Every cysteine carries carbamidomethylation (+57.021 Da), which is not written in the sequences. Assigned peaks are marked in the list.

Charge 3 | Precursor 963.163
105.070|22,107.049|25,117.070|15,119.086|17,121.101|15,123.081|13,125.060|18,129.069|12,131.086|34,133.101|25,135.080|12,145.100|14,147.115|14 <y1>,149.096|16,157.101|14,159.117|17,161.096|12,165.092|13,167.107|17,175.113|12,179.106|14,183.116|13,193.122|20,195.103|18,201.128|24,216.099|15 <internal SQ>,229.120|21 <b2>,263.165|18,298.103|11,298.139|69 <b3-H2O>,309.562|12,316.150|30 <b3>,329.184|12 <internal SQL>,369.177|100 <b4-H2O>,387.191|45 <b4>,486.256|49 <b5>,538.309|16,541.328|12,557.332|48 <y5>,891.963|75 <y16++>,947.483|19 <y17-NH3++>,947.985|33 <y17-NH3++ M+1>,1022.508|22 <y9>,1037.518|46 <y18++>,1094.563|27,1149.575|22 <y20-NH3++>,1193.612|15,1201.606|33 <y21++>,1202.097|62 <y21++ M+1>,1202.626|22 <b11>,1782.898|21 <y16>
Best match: (+27.99)-SLSAVSQLYQPENHLGLHQAEPAEIK
Confidence: uncertain
Measured neutral mass: 2886.467 Da

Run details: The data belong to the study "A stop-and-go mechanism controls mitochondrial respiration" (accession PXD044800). Sampled organism(s): Saccharomyces cerevisiae. Sample details: material: mitochondria. The peptides result from digestion with trypsin. Measurements were performed with Orbitrap Exploris 480 as the instrument.